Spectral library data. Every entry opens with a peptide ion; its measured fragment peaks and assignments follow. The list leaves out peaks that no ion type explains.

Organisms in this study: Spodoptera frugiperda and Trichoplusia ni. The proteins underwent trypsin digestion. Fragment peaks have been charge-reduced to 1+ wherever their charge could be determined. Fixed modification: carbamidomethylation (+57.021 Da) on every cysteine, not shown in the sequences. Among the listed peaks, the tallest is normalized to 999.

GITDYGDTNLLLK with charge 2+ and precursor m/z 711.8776
129.102, 258 <y(1)-H2O>
130.086, 127 <y(1)-NH3>
136.076, 423 <imm. Y>
143.118, 584 <a(2)>
147.113, 283 <y(1)>
171.113, 406 <b(2)>
260.198, 128 <y(2)>
369.178, 176 <b(4)-H2O>
701.459, 125 <y(6)>
816.491, 102 <y(7)>
873.507, 999 <y(8)>
1036.565, 442 <y(9)>
1151.590, 380 <y(10)>
1252.639, 425 <y(11)>
Probability: 0.99

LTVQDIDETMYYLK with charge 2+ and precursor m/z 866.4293
129.102, 119 <y(1)-H2O>
130.087, 55 <y(1)-NH3>
136.075, 124 <imm. Y>
147.113, 166 <y(1)>
173.129, 175 <int. TV-CO>
187.143, 287 <a(2)>
197.129, 378 <b(2)-H2O>
201.124, 119 <int. TV>
215.140, 409 <b(2)>
228.135, 204 <int. VQ>
229.118, 44 <int. DI>
244.093, 197 <int. QD>
260.197, 155 <y(2)>
296.198, 232 <b(3)-H2O>
327.135, 44 <int. YY>
343.161, 280 <int. VQD>
346.126, 63 <int. DET>
357.178, 51 <int. QDI>
423.262, 310 <y(3)>
458.176, 48 <int. MYY>
557.292, 58 <b(5)>
586.327, 384 <y(4)>
717.371, 153 <y(5)>
801.381, 43 <y(6)-NH3>
818.414, 187 <y(6)>
929.443, 49 <y(7)-H2O>
947.459, 163 <y(7)>
1062.486, 865 <y(8)>
1175.573, 482 <y(9)>
1290.590, 999 <y(10)>
1400.645, 148 <y(11)-H2O>
1401.625, 401 <y(11)-NH3>
1418.638, 280 <y(11)>
1517.719, 121 <y(12)>
Probability: 0.99